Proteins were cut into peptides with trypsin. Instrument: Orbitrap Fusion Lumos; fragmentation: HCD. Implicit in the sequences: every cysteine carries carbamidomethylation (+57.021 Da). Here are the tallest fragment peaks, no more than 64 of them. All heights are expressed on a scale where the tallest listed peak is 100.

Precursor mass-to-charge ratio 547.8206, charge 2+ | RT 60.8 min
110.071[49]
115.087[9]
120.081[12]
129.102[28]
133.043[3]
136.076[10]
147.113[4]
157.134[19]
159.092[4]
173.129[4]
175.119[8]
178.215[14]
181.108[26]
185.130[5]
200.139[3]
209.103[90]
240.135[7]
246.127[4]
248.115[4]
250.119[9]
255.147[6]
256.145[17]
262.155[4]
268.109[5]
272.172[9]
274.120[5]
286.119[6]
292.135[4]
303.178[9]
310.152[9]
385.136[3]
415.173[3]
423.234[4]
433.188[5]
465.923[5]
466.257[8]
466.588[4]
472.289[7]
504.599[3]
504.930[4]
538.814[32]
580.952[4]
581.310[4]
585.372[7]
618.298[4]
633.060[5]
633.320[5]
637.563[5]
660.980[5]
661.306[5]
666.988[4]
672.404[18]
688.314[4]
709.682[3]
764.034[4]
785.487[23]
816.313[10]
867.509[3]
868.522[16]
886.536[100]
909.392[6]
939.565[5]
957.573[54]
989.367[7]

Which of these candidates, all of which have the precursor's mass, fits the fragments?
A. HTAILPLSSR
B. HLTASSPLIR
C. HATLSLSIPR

Answer: C
Match counts for b and y ions: 7 for A, 5 for B and 11 for C.

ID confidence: 99%
Assignments: 886.536: y8, 209.103: b2, 957.573: y9, 110.071: imm. H, 538.814: prec-18^2+, 181.108: a2, 785.487: y7, 672.404: y6, 868.522: y8-18, 272.172: y2, 310.152: b3, 175.119: y1, 472.289: y4, 585.372: y5, 255.147: y2-17, 939.565: y9-18, 423.234: b4